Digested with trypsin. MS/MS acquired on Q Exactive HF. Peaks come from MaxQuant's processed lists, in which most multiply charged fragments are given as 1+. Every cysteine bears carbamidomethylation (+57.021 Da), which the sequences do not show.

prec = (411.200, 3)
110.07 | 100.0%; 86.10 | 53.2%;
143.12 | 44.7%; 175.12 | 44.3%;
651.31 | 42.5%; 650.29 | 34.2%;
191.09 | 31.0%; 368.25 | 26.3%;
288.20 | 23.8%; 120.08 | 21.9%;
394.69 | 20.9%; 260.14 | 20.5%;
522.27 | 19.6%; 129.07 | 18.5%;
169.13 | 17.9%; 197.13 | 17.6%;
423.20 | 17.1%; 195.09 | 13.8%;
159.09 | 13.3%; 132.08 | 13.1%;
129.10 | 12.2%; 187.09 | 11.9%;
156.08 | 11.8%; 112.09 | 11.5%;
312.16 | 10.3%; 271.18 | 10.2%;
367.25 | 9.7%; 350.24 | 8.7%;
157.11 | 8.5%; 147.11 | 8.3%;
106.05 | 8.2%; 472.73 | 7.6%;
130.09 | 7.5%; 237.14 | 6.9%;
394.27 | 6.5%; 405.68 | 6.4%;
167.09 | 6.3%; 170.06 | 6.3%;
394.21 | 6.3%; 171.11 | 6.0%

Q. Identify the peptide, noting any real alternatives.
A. TWVGHEAFER
Estimated probability: 99%

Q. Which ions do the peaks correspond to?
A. {"110.07": "imm(H)", "175.12": "y1", "651.31": "y5", "120.08": "imm(F)", "394.69": "y6++", "260.14": "a2", "522.27": "y4", "423.20": "y7++", "195.09": "internal GH", "159.09": "imm(W)", "112.09": "imm(R-NH3)", "157.11": "y1-H2O", "472.73": "y8++", "167.09": "internal GH-CO"}

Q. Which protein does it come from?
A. Calerythrin (SRIMR7_39055, A0ABY3ZEB1), residues 79 to 88.

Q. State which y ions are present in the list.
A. y1, y4, y5, y6, y7 and y8.

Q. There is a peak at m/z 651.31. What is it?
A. Ion y5 is the peak at m/z 651.31: the last 5 residues (EAFER), charge 1+.

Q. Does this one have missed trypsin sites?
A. The peptide contains none.